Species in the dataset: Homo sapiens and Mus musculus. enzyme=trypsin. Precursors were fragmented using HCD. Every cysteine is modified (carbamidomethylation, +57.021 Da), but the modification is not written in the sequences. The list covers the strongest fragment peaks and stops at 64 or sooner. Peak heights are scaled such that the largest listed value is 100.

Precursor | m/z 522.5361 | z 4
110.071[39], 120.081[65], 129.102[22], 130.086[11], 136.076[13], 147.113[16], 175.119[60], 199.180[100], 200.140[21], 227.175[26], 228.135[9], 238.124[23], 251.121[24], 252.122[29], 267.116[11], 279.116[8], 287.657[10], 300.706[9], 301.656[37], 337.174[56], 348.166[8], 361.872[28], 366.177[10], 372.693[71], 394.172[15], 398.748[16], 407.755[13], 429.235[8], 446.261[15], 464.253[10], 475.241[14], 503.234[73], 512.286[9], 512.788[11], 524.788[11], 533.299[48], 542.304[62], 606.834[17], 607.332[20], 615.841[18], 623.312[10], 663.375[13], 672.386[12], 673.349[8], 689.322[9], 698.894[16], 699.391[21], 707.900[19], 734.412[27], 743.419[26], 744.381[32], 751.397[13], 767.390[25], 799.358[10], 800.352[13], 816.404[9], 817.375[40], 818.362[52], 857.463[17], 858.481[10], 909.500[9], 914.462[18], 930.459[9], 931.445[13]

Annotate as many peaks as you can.
110.071 (imm(H)), 120.081 (imm(F)), 175.119 (y1), 252.122 (b4++), 300.706 (y4++), 301.656 (b5++), 337.174 (b6++), 348.166 (b3-H2O), 361.872 (y9+++), 366.177 (b3), 372.693 (b7++), 398.748 (y6-H2O++), 407.755 (y6++), 429.235 (b8++), 475.241 (a4), 503.234 (b4), 533.299 (y9-H2O++), 542.304 (y9++), 606.834 (y10-H2O++), 607.332 (y10-H2O++ 13C), 615.841 (y10++), 663.375 (y11-H2O++), 672.386 (y11++), 698.894 (y12-H2O++), 699.391 (y12-NH3++), 707.900 (y12++), 734.412 (y13-H2O++), 743.419 (y13++), 744.381 (b7), 857.463 (b8)

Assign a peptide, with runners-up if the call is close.
1. HLDHVAALFPGDVDRLRR (confidence 0.99)

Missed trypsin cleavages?
Missed after R15 and R17; count 2.